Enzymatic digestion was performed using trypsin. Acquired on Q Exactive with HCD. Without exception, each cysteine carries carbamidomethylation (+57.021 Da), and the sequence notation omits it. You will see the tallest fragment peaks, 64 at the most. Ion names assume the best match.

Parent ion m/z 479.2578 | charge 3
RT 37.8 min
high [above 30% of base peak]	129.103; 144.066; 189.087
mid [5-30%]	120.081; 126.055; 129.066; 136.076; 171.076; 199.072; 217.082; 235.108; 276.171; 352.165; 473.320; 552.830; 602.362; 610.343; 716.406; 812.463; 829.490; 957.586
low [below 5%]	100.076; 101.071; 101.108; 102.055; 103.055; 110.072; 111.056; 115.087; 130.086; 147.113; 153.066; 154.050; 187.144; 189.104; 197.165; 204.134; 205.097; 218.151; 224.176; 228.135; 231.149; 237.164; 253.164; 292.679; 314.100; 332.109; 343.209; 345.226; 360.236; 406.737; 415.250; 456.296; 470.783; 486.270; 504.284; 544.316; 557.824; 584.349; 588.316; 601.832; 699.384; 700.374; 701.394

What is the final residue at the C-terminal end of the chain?
Lysine [K].

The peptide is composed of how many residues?
It has 12 residues.

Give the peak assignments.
{"y1 +K": 147.113, "y2 +G": 204.134, "y3 +R": 360.236, "y4 +L": 473.320, "y4^2": 237.164, "y5 +E": 602.362, "y6 +N": 716.406, "y7 +L": 829.490, "y7^2": 415.250, "y8 +K": 957.586, "y9^2 +F": 552.830, "y10^2 +D": 610.343, "b2 +DT": 217.082, "b3 +D": 332.109, "y1-H2O": 129.103, "y1-NH3": 130.086, "y3-NH3": 343.209, "y4-NH3": 456.296, "y5-H2O": 584.349, "y5-H2O^2": 292.679, "y6-NH3": 699.384, "y7-NH3": 812.463, "y7-NH3^2": 406.737, "y8-NH3^2": 470.783, "y9-NH3^2": 544.316, "y10-NH3^2": 601.832, "b2-H2O": 199.072, "b3-H2O": 314.100, "b6-NH3^2": 352.165, "a2": 189.087, "LN internal": 228.135, "FK internal": 276.171, "DFKL internal": 504.284, "K immonium": 101.108, "E immonium": 102.055, "F immonium": 120.081}

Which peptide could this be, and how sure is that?
DTDFKLNELRGK
ID confidence: 99%
Competing matches: none in contention

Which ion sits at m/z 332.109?
The m/z 332.109 peak is b3, meaning the first 3 residues (DTD), charge 1+.

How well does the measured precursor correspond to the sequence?
+3.4 ppm, based on a calculated m/z of 479.2562.